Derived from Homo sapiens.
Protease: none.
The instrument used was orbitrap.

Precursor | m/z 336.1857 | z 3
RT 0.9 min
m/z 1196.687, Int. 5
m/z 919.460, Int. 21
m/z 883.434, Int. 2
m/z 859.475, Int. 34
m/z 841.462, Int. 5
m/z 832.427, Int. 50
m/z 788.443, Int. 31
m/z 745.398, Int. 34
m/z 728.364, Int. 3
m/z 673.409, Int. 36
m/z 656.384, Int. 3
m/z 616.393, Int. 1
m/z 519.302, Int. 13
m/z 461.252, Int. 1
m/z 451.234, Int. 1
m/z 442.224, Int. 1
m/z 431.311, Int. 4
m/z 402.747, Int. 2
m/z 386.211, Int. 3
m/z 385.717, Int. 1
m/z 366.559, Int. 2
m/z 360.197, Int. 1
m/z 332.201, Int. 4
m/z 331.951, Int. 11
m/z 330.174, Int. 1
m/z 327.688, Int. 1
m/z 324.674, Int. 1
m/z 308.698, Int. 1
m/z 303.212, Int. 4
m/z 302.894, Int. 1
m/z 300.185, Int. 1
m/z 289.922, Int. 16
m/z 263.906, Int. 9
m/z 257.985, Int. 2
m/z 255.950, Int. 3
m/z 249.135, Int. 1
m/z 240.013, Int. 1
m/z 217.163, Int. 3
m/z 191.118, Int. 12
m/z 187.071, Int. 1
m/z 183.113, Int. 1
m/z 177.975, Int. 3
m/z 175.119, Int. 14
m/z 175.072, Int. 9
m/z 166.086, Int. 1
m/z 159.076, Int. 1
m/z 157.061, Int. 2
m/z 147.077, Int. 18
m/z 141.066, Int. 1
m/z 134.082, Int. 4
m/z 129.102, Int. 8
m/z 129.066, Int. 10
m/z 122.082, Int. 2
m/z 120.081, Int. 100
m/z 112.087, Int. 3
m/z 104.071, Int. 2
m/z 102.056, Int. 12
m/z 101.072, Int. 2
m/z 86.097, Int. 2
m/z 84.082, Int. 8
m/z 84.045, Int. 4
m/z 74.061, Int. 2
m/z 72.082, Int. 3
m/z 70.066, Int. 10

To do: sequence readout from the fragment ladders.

For the precursor at m/z 336.1857 in charge state 3+, the neutral mass is 1005.535 Da.

Reading the y ions from the C-terminus, with water plus a proton (19.018) as the start:
y1 175.119: +156.101 = R
y2 303.212: +128.093 = K
y3 431.311: +128.099 = K
y5 616.393: +185.082 = maybe A + N, or G + Q; order not shown
y6 673.409: +57.016 = G
y7 788.443: +115.034 = D
y8 859.475: +71.032 = A
Intact peptide (MH+) less the final y ion: 147.07 = F

Reading, N- to C-terminus: FADG[gap 185.082]KKR (unresolved stretches are given as masses).

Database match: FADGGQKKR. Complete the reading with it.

- GQ: calculated 185.080, observed 185.082
Total: 1005.536 Da calculated, 1005.535 Da from the precursor.

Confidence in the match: 99%
Peak annotations: imm Q-NH3 (84.05) | imm K-NH3 (84.08) | imm Q (101.07) | imm R-NH3 (112.09) | imm F (120.08) | int AD-CO (159.08) | y1 (175.12) | int AD (187.07) | a2 (191.12) | y5-NH3++ (300.19) | y2 (303.21) | y5++ (308.70) | y7-H2O++ (385.72) | y7-NH3++ (386.21) | y3 (431.31) | y5 (616.39) | y6-NH3 (656.38) | y6 (673.41) | y7 (788.44) | b8 (832.43) | y8-H2O (841.46) | y8 (859.48)